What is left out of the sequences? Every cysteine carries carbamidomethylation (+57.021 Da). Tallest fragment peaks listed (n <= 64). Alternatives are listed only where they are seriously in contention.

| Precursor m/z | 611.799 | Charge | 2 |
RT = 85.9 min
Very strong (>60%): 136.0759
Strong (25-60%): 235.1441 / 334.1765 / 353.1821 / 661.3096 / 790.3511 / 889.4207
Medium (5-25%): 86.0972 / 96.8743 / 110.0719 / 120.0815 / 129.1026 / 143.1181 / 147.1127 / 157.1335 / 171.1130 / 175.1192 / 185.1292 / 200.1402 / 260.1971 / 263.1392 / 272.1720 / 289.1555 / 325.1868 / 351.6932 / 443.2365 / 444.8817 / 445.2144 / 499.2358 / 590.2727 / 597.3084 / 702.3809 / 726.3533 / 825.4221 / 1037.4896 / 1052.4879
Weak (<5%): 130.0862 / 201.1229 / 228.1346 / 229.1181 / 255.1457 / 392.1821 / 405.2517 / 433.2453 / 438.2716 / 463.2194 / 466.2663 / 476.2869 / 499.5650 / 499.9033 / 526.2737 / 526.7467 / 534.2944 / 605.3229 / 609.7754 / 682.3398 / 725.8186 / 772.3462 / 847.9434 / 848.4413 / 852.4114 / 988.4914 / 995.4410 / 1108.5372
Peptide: GLYVEAM(ox)GNPR [99%]
Modified residues: oxidation on M7
Chemical formula: C52H83N15O17S
Matched intensity: 70%
Cleavages seen: 8 of 10
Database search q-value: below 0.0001
Observed mass: 1221.583 Da
Fragment matches:
imm. L/I: 86.0972
imm. Y: 136.0759
a2: 143.1181
b2: 171.1130
y1: 175.1192
internal VE-CO: 201.1229
internal VE: 229.1181
internal YV-CO: 235.1441
y2-NH3: 255.1457
internal YV: 263.1392
y2: 272.1720
b3: 334.1765
internal YVE: 392.1821
a4: 405.2517
b4: 433.2453
y4: 443.2365
y8++: 445.2144
internal YVEA: 463.2194
y5-CH4SO: 526.2737
y9++: 526.7467
y5: 590.2727
y6-CH4SO: 597.3084
y6: 661.3096
y7-CH4SO: 726.3533
y7-H2O: 772.3462
y7: 790.3511
y8-CH4SO: 825.4221
y8: 889.4207
y9-CH4SO: 988.4914
y9: 1052.4879

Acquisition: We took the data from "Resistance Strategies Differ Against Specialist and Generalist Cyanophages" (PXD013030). Sample details: organism: Synechococcus; treatment: cyanophage infection. Proteolysis was carried out with trypsin. How were the spectra acquired? On Q Exactive, using HCD.